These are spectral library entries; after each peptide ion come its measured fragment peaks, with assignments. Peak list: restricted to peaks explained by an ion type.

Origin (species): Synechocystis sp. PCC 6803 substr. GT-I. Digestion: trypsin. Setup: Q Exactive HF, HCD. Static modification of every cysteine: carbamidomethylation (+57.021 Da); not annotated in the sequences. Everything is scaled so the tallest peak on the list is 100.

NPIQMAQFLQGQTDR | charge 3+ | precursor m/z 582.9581
mz:964.487 y:13.72 annotation:y8
mz:930.449 y:25.22 annotation:b8
mz:817.416 y:23.86 annotation:y7
mz:800.391 y:14.60 annotation:y7-NH3
mz:783.381 y:45.12 annotation:b7
mz:766.356 y:8.36 annotation:b7-NH3
mz:704.332 y:100.00 annotation:y6
mz:687.303 y:30.91 annotation:y6-NH3
mz:686.324 y:11.08 annotation:y6-H2O
mz:669.336 y:5.58 annotation:internal PIQMAQ
mz:655.323 y:24.22 annotation:b6
mz:576.274 y:91.99 annotation:y5
mz:567.260 y:6.48 annotation:b5-NH3
mz:559.248 y:7.37 annotation:y5-NH3
mz:519.254 y:10.09 annotation:y4
mz:453.245 y:19.80 annotation:b4
mz:391.193 y:10.09 annotation:y3
mz:343.663 y:8.83 annotation:y6-H2O^2
mz:339.203 y:25.95 annotation:internal PIQ
mz:331.144 y:5.59 annotation:internal QMA
mz:325.187 y:9.52 annotation:b3
mz:290.146 y:7.20 annotation:y2
mz:261.160 y:5.59 annotation:internal FL
mz:260.107 y:10.44 annotation:internal QM
mz:242.150 y:11.25 annotation:internal IQ
mz:233.165 y:13.05 annotation:internal FL-CO
mz:200.103 y:6.12 annotation:internal AQ
mz:175.119 y:28.83 annotation:y1
Confidence: high